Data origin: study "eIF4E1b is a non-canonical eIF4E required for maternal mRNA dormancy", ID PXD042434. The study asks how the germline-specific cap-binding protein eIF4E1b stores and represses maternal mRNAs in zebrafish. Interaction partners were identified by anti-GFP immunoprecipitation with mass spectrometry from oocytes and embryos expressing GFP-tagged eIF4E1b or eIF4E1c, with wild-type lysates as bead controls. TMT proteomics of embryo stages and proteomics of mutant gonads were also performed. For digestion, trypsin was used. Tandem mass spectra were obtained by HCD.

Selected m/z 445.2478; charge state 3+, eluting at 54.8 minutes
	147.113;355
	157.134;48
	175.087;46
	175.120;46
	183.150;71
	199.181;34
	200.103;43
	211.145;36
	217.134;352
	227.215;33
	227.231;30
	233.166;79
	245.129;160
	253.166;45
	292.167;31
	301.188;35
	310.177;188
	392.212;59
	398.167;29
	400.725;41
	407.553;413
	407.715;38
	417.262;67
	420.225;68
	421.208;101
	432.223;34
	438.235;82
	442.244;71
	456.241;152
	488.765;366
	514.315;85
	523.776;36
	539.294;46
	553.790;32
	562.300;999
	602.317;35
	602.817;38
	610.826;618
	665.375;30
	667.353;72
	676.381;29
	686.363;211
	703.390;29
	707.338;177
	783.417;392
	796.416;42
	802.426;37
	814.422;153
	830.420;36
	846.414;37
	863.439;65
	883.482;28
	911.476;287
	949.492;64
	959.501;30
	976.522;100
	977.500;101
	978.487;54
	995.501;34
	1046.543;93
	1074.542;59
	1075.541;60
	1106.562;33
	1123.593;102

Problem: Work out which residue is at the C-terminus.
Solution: Lysine, symbol K.

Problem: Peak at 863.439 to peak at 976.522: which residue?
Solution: The separation is 113.083, consistent with leucine or isoleucine (L/I) at residue mass 113.084.

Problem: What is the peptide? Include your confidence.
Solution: IPFIRPGDQYK
Assignment confidence: secure, 99%
Competing matches: none in contention

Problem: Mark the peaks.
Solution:
147.113	y1
310.177	y2
438.235	y3
707.338	y6
863.439	y7
432.223	y7^2
976.522	y8
488.765	y8^2
1123.593	y9
562.300	y9^2
610.826	y10^2
407.553	y10^3
211.145	b2
292.167	y2-H2O
420.225	y3-H2O
421.208	y3-NH3
846.414	y7-NH3
959.501	y8-NH3
1106.562	y9-NH3
553.790	y9-NH3^2
602.317	y10-NH3^2
183.150	a2
217.134	internal-PF-CO
245.129	internal-PF
398.167	internal-PGDQ
417.262	internal-FIR
514.315	internal-PFIR
602.817	y10-NH3^2 iso1